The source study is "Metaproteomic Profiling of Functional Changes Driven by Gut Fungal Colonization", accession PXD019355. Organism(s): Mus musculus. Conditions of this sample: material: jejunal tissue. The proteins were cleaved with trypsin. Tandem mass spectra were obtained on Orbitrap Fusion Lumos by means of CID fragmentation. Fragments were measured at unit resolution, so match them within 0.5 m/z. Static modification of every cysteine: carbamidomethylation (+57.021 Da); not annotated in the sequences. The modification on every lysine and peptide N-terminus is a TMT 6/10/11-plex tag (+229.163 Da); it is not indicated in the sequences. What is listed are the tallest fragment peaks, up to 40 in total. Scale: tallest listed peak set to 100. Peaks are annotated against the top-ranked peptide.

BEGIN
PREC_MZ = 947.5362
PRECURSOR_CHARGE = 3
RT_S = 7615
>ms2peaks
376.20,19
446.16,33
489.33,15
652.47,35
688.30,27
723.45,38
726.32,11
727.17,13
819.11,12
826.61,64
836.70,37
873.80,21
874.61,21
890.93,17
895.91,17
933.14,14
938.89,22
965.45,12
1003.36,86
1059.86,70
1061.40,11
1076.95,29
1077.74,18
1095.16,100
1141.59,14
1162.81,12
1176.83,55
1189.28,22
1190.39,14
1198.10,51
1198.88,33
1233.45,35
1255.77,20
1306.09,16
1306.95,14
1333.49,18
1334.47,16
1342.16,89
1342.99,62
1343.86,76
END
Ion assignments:
376.20	y1 +K
489.33	y2 +L
652.47	y3 +Y
723.45	y4 +A
965.45	y6 +EL
726.32	y8 2+ +KE
826.61	y10 2+ +SL
890.93	y11 2+ +E
1076.95	y14 2+ +MQI
1141.59	y15 2+ +E
1198.10	y16 2+ +L
1255.77	y17 2+ +D
446.16	b2 +TD
688.30	b4 +LE
873.80	b11 2+
1003.36	b13 2+ +EE
1059.86	b14 2+ +L
1095.16	b15 2+ +A
1176.83	b16 2+ +Y
1233.45	b17 2+ +L
1189.28	y16-H2O 2+
Peptide matches: {"TDLEMQIESLKEELAYLK": "confident"}
Modified residues: only the fixed ones; Formula: C119[13C]12H217N24[15N]3O39S; Calculated monoisotopic mass: 2839.5861 Da; Precursor error: +0.2 ppm; Share of listed intensity explained: 60%; Bonds covered: 14 of 17; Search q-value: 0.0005